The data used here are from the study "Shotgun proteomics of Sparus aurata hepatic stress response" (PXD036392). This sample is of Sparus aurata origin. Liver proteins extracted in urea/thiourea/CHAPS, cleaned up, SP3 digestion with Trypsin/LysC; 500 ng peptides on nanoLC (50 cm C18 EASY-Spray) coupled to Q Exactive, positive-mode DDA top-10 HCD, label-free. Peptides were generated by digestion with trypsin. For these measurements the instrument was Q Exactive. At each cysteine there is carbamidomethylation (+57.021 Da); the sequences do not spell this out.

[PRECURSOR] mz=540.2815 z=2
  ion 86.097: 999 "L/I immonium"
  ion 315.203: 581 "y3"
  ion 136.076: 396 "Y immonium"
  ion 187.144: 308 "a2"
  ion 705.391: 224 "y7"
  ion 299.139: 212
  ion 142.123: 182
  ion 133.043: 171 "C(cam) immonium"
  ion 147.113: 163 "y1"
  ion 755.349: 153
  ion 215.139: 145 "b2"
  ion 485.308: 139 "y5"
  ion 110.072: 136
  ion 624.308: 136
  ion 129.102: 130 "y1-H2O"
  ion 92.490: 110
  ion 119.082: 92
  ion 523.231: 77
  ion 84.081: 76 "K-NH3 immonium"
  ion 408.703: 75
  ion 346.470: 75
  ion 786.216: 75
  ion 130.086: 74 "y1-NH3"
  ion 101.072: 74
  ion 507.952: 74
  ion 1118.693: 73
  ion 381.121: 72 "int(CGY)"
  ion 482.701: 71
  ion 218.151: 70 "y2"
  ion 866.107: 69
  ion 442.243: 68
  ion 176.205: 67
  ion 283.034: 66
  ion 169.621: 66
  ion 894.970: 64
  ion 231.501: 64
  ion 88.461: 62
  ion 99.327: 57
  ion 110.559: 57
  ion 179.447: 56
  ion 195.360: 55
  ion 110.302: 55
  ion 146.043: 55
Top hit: ITCGYGLPAK [99%]
PTMs: only the fixed ones; Calculated monoisotopic mass: 1078.5481 Da; Explained intensity: 59%; Bond coverage: 6 of 9; From protein: Mono-ADP ribosylhydrolase 1 (MACROD1, A0A671X5Q7); Protein positions: 247-256; Observed mass: 1078.548 Da; Order not fixed by the main ion series: I1-T2, G4-Y5, G6-L7